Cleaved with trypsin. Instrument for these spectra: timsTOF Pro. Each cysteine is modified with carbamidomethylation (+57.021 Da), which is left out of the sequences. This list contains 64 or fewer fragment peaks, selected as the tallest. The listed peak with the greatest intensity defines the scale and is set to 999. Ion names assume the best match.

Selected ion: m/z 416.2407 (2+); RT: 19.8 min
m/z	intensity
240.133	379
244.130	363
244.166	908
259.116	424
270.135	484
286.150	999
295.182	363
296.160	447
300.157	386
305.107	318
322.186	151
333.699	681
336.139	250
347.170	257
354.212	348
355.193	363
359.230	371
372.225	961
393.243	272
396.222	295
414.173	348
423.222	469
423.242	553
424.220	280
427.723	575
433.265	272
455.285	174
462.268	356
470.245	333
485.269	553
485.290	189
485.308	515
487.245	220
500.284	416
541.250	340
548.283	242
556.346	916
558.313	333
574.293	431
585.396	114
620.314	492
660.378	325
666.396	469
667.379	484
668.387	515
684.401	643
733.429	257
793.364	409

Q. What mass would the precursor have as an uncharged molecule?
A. 830.467 Da. Working: subtract the proton mass 1.00728 from the m/z, then multiply by 2.

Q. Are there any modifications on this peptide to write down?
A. No.

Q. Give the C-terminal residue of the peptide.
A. It is lysine (K).

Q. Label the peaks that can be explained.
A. 244.166 -> y2 +PK; 372.225 -> y3 +Q; 485.308 -> y4 +L; 556.346 -> y5 +A; 684.401 -> y6 +Q; 347.170 -> b3 +FQA; 354.212 -> y3-H2O; 355.193 -> y3-NH3; 667.379 -> y6-NH3

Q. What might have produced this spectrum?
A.
1. FQALQPK: 99%

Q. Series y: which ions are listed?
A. y2, y3, y4, y5 and y6.

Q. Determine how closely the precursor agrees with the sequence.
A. Error +2.2 ppm vs. calculated m/z 416.2398.

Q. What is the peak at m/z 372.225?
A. The ion y3 accounts for m/z 372.225: the last 3 residues (QPK), charge 1+.

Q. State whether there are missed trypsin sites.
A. Zero missed sites.